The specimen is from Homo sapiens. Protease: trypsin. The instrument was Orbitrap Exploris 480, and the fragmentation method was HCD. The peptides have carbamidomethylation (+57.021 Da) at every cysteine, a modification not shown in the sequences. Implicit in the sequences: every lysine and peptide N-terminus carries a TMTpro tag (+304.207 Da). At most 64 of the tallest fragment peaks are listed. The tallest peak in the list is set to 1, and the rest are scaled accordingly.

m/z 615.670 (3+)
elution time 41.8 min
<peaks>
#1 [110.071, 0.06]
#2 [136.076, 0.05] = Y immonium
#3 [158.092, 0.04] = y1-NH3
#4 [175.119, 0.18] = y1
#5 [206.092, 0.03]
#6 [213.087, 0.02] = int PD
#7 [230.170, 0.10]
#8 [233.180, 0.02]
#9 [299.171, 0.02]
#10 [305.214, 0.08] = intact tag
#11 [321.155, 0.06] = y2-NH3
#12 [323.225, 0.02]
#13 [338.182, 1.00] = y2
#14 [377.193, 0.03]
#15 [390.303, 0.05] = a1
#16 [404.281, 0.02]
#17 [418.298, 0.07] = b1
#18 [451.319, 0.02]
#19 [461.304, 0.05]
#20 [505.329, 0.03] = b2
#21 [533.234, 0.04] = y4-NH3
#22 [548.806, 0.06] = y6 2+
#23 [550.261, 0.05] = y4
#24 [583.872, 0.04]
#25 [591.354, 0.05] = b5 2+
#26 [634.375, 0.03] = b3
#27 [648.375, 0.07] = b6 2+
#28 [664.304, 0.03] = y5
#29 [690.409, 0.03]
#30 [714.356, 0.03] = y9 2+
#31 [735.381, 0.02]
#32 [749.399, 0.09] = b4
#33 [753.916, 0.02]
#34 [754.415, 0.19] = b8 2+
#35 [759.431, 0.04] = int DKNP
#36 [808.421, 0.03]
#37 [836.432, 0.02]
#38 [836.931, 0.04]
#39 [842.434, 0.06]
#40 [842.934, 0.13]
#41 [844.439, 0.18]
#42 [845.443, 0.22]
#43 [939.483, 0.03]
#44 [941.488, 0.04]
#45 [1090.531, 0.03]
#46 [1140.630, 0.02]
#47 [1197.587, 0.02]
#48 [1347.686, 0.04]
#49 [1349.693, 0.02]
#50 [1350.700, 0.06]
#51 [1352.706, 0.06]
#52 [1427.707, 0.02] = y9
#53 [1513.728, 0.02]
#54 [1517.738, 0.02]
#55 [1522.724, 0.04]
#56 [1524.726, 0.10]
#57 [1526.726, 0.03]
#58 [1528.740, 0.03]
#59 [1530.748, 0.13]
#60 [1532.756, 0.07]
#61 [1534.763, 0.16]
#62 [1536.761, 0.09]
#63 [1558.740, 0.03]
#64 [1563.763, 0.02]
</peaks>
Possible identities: {"ISEDKNPDYR": "99%"}
Modifications: only the fixed ones
Molecular formula: C68[13C]14H131N17[15N]4O26
Calculated monoisotopic mass: 1843.9925 Da
Matched intensity: 50%
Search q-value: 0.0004
Protein: Junction plakoglobin (JUP, P14923)
Residues whose order the peaks leave open: P7-D8